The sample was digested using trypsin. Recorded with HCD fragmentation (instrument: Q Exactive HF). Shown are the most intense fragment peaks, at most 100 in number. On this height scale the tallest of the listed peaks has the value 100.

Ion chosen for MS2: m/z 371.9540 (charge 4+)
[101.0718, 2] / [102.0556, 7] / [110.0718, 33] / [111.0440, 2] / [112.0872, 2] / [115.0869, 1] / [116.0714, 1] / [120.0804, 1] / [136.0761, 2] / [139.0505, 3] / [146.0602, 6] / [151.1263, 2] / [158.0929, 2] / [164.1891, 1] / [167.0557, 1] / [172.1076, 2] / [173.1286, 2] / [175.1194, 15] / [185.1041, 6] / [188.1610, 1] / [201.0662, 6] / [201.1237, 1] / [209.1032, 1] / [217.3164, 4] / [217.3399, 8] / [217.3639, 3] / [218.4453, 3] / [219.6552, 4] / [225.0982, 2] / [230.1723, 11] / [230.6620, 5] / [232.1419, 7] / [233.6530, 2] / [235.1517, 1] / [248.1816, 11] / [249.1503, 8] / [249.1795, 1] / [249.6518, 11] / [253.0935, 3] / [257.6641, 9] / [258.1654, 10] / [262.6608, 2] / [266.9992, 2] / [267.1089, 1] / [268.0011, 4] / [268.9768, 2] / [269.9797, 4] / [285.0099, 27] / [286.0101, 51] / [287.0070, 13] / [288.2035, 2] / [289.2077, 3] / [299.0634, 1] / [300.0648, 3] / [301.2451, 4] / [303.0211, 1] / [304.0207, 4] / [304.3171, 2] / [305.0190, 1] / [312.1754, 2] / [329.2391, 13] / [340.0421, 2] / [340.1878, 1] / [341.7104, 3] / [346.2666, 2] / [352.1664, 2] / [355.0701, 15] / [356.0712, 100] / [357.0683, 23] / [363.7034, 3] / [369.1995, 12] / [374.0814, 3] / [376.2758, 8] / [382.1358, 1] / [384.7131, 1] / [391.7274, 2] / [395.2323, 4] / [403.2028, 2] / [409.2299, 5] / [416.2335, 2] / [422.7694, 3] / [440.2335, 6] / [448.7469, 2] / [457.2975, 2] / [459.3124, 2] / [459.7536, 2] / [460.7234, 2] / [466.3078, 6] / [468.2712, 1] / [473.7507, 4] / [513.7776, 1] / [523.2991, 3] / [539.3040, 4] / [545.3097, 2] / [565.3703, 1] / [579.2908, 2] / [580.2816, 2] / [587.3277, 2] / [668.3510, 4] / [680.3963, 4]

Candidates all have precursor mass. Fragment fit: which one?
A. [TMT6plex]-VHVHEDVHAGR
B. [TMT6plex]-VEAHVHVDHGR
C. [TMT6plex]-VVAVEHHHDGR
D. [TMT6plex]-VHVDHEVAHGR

D = [TMT6plex]-VHVDHEVAHGR.

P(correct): 99%
Fragment ions:
y1: 175.1194
y2: 232.1419
y3: 369.1995
y3(2+): 185.1041
y4: 440.2335
y5: 539.3040
y6: 668.3510
y7(2+): 403.2028
y8(2+): 460.7234
b1: 329.2391
b2(2+): 233.6530
b3: 565.3703
b4: 680.3963
b5(2+): 409.2299
b6(2+): 473.7507
y1-17: 158.0929
y3-17: 352.1664
a1: 301.2451
internal-DHE: 382.1358
imm. E: 102.0556
imm. H: 110.0718
imm. R-17: 112.0872
cleaved tag: 230.1723